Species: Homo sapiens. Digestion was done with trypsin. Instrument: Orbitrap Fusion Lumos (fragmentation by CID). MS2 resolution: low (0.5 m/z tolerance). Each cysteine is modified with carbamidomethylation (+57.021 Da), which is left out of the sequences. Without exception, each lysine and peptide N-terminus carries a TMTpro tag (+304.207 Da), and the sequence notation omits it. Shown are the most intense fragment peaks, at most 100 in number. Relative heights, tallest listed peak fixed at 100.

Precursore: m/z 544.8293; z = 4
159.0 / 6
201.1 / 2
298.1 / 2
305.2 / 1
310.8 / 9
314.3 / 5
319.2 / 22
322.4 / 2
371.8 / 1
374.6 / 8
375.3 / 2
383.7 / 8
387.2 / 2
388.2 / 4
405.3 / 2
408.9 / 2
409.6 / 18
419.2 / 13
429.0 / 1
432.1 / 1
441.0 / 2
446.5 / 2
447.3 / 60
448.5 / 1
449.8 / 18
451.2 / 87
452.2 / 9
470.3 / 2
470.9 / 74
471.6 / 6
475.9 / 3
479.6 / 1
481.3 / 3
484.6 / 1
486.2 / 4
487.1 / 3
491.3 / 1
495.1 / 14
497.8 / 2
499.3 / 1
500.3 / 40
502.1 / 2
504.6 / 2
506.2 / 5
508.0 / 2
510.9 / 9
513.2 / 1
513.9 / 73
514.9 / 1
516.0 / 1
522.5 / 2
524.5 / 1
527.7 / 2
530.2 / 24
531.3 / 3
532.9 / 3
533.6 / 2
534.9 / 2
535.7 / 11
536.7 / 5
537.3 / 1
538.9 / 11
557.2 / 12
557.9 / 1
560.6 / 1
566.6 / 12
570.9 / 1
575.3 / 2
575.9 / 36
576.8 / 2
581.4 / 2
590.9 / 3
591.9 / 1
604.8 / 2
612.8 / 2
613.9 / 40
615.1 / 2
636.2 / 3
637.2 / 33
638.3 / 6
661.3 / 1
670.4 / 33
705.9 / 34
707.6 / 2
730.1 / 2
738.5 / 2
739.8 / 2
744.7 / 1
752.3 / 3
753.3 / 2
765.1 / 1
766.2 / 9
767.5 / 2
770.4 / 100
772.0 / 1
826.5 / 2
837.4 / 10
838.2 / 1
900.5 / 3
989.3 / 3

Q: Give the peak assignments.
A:
  451.2 y1
  637.2 y2
  319.2 y2^2+
  766.2 y3
  383.7 y3^2+
  837.4 y4
  475.9 y5^2+
  419.2 b1
  557.2 b4^2+
  613.9 b5^2+
  670.4 b6^2+
  705.9 b7^2+
  770.4 b8^2+
  159.0 immonium W
  452.2 y1 isotope
  638.3 y2 isotope
  838.2 y4 isotope

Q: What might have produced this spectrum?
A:
1) NFDKILAEWK | 99%

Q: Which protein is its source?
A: Myosin-2 (MYH2, Q9UKX2), residues 1454 to 1463; it is shared, with other genes numbering 3.

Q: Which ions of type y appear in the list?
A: y1, y2, y3, y4 and y5.

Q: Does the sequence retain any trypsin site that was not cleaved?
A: Yes, 1: after K4.